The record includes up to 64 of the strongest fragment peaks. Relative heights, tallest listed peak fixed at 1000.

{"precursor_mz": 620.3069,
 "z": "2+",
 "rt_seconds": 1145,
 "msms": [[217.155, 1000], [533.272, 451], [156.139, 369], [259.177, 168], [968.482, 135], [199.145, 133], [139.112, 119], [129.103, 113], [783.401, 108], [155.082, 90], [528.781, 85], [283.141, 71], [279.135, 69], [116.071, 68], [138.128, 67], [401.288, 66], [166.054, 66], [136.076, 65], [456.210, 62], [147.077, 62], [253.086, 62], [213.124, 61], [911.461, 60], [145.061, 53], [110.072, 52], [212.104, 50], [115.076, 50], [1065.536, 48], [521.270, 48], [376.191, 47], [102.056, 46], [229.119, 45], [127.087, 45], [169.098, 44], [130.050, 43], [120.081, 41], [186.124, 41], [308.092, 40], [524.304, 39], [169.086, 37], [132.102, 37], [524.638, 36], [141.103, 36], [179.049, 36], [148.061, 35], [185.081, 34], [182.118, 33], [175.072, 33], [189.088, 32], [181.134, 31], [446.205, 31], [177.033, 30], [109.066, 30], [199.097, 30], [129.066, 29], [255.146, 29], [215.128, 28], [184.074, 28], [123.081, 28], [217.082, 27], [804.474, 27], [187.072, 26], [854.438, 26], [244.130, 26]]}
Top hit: SSPGGAYVTRSSA (very strong)
Calculated monoisotopic mass: 1238.5891 Da
Explained intensity: 24%
Backbone bonds with an ion: 6 of 12
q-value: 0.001
Protein match: Vimentin (Vim, P20152)
Protein positions: 55-67
Neutral mass: 1238.599 Da
Residues whose order the peaks leave open: Y7-V8, T9-A13
Labelled peaks:
mz,ion
136.076,Y immonium
147.077,a2
175.072,b2
212.104,int(PGG)
244.130,a3
283.141,int(PGGA)
446.205,int(PGGAY)
521.270,y5
533.272,y11++
783.401,y7
854.438,y8
911.461,y9
968.482,y10
1065.536,y11

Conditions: The origin of the sample is Mus musculus. Recorded for this sample: material: brain; strain: C57BL/KS; genotype: Lepr db/+; health: lean control; time: age 15 weeks. No protease step here; the peptides were measured undigested. Fragmentation | HCD.